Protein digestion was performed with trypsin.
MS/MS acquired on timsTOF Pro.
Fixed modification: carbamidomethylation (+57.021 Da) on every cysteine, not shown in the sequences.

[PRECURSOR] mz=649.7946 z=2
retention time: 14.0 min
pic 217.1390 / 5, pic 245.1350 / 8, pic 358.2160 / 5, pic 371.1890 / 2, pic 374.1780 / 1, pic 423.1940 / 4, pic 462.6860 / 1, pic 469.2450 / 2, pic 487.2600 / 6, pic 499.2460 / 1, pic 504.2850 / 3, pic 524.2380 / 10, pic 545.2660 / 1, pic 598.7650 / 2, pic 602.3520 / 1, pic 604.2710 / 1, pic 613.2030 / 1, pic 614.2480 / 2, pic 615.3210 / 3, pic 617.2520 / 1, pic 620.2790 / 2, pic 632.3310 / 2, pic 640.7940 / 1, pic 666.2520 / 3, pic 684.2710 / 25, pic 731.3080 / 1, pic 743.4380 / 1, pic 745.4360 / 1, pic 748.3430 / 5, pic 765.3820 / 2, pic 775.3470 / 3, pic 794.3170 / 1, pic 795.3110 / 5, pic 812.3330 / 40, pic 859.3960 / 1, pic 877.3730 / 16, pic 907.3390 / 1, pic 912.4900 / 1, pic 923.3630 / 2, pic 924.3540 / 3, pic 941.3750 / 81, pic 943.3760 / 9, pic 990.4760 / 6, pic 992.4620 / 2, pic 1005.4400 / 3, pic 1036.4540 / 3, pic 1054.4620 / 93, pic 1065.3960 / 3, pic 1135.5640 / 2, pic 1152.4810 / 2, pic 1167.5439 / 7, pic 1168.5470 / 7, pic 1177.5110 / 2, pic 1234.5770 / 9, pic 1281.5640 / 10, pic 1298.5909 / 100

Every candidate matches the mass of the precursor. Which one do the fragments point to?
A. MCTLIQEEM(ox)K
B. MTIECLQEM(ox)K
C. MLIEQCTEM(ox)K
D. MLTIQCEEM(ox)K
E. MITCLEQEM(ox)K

C = MLIEQCTEM(ox)K. Matched b and y ion counts: 4 for A, 5 for B, 14 for C, 6 for D and 7 for E.

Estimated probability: 0.99
Assignments: {"217.1390": "a2", "245.1350": "b2", "358.2160": "b3", "423.1940": "y3", "469.2450": "b4-H2O", "487.2600": "b4", "524.2380": "y4", "615.3210": "b5", "640.7940": "prec-H2O++", "666.2520": "y5-H2O", "684.2710": "y5", "775.3470": "b6", "794.3170": "y6-H2O", "795.3110": "y6-NH3", "812.3330": "y6", "877.3730": "y7-CH4SO", "923.3630": "y7-H2O", "924.3540": "y7-NH3", "941.3750": "y7", "1005.4400": "b8", "1036.4540": "y8-H2O", "1054.4620": "y8", "1152.4810": "b9", "1167.5439": "y9", "1168.5470": "y9 isotope", "1298.5909": "prec"}